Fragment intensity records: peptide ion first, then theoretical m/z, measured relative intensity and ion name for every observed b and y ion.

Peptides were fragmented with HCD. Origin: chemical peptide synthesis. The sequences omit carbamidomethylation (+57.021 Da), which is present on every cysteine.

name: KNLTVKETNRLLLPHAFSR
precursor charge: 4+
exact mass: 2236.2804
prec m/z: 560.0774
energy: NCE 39
peak_mz|INTENSITY|Ion
175.119|100|y1
262.151|15|y2
309.161|26|y5^2
357.688|23|y6^2
409.219|22|y3
480.257|63|y4
617.315|30|y5
705.925|8|b12^2
712.910|14|y12^2
714.368|45|y6
762.467|13|b13^2
777.431|23|y13^2
827.452|8|y7
841.478|34|y14^2
891.013|12|y15^2
941.536|17|y16^2

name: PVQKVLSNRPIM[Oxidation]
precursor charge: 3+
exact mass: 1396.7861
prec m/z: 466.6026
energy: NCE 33
peak_mz|INTENSITY|Ion
166.053|71|y1
197.128|55|b2
227.145|4|b4^2
276.679|28|b5^2
279.137|7|y2
323.671|1|y5^2
325.187|49|b3
333.221|16|b6^2
367.187|2|y6^2
376.190|23|y3
376.737|2|b7^2
423.729|3|y7^2
453.282|31|b4
473.263|1|y8^2
511.809|13|b9^2
532.291|15|y4
537.310|27|y9^2
552.350|20|b5
560.335|24|b10^2
601.340|12|y10^2
616.877|10|b11^2
646.334|33|y5
650.874|16|y11^2
665.434|2|b6
733.366|100|y6
752.466|5|b7
846.450|63|y7
945.519|32|y8
1073.614|11|y9

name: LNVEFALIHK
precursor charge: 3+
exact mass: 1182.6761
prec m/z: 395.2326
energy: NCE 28
peak_mz|INTENSITY|Ion
147.113|21|y1
228.134|57|b2
255.674|10|y4^2
284.172|100|y2
291.192|9|y5^2
327.203|14|b3
364.726|13|y6^2
397.256|65|y3
429.248|9|y7^2
456.245|15|b4
478.782|20|y8^2
510.340|70|y4
535.803|14|y9^2
581.377|53|y5
603.314|10|b5
674.351|6|b6
728.445|85|y6
857.488|72|y7

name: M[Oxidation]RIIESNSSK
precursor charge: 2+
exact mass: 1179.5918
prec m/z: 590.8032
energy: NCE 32
peak_mz|INTENSITY|Ion
147.113|100|y1
234.145|48|y2
321.177|22|y3
474.234|14|b8^2
522.252|24|y5
659.354|19|b5
764.378|11|y7
860.429|16|b7
947.461|22|b8
1034.494|33|b9

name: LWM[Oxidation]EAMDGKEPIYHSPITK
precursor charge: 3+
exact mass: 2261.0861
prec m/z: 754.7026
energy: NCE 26
peak_mz|INTENSITY|Ion
147.113|8|y1
248.160|9|y2
300.171|41|b2
458.297|4|y4
528.298|25|y9^2
545.329|4|y5
647.286|4|b5
652.786|4|b11^2
682.388|10|y6
685.377|12|y12^2
742.891|10|y13^2
808.411|12|y14^2
843.930|10|y15^2
845.452|12|y7
908.451|21|y16^2
981.969|100|y17^2
1007.974|3|b17^2
1055.588|10|y9
1075.008|9|y18^2
1207.512|10|b10